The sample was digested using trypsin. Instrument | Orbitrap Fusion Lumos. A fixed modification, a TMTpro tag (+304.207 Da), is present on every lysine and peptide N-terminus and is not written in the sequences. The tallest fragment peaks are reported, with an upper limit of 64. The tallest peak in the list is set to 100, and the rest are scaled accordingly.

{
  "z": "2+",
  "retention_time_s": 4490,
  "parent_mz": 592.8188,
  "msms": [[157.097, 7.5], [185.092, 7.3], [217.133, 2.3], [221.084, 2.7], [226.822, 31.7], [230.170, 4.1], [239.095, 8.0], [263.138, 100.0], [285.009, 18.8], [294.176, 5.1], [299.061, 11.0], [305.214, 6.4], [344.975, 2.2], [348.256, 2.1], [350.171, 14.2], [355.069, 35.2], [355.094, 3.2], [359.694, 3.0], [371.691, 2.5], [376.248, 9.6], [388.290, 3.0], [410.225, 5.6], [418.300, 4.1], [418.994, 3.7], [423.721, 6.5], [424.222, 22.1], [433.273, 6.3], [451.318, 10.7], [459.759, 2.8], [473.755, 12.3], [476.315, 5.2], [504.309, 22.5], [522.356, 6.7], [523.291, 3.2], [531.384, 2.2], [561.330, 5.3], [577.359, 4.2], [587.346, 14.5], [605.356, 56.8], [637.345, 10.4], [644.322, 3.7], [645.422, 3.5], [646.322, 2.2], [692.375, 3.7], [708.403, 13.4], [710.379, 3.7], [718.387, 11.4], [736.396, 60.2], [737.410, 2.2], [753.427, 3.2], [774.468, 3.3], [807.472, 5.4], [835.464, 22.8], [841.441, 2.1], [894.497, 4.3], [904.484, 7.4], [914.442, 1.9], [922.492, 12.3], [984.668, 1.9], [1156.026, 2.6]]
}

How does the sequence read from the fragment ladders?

Neutral precursor mass: 1183.623 Da, from m/z 592.8188 at charge 2+.

Starting from a proton (1.007), the b series reads from the N-terminus:
b1 376.248: +375.241 = A with the terminal +304.21
b2 433.273: +57.025 = G
b3 504.309: +71.036 = A
b4 605.356: +101.047 = T
b5 736.396: +131.040 = M
b6 835.464: +99.068 = V
b7 922.492: +87.028 = S
Beyond the last b ion, up to the whole peptide (MH+, less water): 244.13 = tentatively F + P, or L/I + M, order unknown

These steps get as far as AGATMVS<gap 244.13>, leaving the gaps open.

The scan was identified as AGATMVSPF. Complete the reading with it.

PF weighs 244.121, for the gap of 244.13.
The peptide's calculated mass is 1183.623 Da.

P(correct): 0.99
Fragment matches: int(SP-CO) = 157.097 | int(SP) = 185.092 | y2 = 263.138 | whole tag = 305.214 | a1 = 348.256 | y3 = 350.171 | b1 = 376.248 | b2 = 433.273 | a3 = 476.315 | b3 = 504.309 | a4 = 577.359 | b4-H2O = 587.346 | b4 = 605.356 | a5 = 708.403 | b5-H2O = 718.387 | b5 = 736.396 | a6 = 807.472 | b6 = 835.464 | a7 = 894.497 | b7-H2O = 904.484 | b7 = 922.492